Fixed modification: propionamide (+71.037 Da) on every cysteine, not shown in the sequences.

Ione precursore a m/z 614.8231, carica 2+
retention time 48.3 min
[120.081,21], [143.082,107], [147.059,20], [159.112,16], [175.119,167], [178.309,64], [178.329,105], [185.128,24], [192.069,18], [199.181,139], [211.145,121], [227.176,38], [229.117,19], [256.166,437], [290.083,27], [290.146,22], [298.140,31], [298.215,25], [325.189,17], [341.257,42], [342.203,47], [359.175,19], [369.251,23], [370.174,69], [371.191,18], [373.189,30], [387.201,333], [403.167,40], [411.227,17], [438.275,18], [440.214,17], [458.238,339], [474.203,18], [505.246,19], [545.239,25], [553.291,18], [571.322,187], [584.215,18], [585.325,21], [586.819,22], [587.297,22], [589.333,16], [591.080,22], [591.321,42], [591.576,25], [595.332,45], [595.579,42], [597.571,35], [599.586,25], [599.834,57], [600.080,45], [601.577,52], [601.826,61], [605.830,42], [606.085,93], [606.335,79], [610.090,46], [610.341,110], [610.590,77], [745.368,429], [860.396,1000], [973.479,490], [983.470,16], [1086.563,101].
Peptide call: AALIDCLAPDR
Match probability: 0.99
Modifications: only the fixed ones | Monoisotopic mass: 1227.6282 Da | Explained intensity: 73%
Peak assignments:
m/z 143.08: b2
m/z 175.12: y1
m/z 185.13: int(AL)
m/z 199.18: int(LI-CO)
m/z 227.18: int(LI)
m/z 229.12: int(ID)
m/z 256.17: b3
m/z 290.08: int(DC)
m/z 290.15: y2
m/z 298.22: int(ALI)
m/z 341.26: a4
m/z 342.20: int(LID)
m/z 359.18: int(CLA)
m/z 369.25: b4
m/z 370.17: y3-NH3
m/z 373.19: y6++
m/z 387.20: y3
m/z 403.17: int(IDC)
m/z 458.24: y4
m/z 474.20: int(DCLA)
m/z 571.32: y5
m/z 745.37: y6
m/z 860.40: y7
m/z 973.48: y8
m/z 1086.56: y9

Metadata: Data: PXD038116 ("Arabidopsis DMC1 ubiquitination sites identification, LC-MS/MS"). The protease here was trypsin. Acquisition was done on Orbitrap Fusion Lumos.